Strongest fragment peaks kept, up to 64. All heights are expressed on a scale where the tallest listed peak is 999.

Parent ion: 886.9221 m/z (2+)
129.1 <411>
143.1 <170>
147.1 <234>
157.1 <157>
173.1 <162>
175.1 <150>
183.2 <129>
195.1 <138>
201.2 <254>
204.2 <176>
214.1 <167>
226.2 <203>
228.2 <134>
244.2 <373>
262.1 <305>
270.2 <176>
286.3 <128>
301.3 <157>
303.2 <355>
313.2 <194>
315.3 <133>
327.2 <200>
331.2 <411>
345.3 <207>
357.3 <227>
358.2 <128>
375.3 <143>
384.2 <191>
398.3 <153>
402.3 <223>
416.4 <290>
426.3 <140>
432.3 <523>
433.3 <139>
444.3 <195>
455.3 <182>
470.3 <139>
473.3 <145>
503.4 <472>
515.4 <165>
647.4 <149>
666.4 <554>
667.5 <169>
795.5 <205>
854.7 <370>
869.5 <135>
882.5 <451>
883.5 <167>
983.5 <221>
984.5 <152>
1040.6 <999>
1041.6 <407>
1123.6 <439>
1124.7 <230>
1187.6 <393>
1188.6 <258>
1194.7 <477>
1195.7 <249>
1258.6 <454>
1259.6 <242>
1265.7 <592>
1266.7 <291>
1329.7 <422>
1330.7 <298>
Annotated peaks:
147.1 → y1
262.1 → y2
375.3 → y3
432.3 → y4
503.4 → y5
666.4 → y6
795.5 → y7
882.5 → y8
983.5 → y9
1040.6 → y10
1187.6 → y11
1258.6 → y12
1329.7 → y13
201.2 → b2
345.3 → b4
444.3 → b5
515.4 → b6
129.1 → y1-H2O
244.2 → y2-H2O
357.3 → y3-H2O
183.2 → b2-H2O
270.2 → b3-H2O
327.2 → b4-H2O
426.3 → b5-H2O
173.1 → a2
416.4 → a5
433.3 → y4 13C
667.5 → y6 13C
883.5 → y8 13C
984.5 → y9 13C
1041.6 → y10 13C
1188.6 → y11 13C
1259.6 → y12 13C
1330.7 → y13 13C
Sequence: ISSGVAAM[+15.9949]GTSEYAGLDK
Estimated probability: 99%
PTMs: oxidation on M8; Formula: C74H121N19O29S; Intensity explained: 60%; Bonds covered: 15 of 17; Observed mass: 1771.830 Da; Order not shown by the fragments: I1-S2, S3-G4

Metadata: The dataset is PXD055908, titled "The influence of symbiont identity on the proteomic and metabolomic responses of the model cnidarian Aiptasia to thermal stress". The sample material stems from Exaiptasia diaphana. Sample details: material: host tissue fraction (symbionts removed). Enzyme used for proteolysis: trypsin. Spectra were recorded on Orbitrap Fusion Lumos using HCD fragmentation. MS2 resolution: low (0.5 m/z tolerance).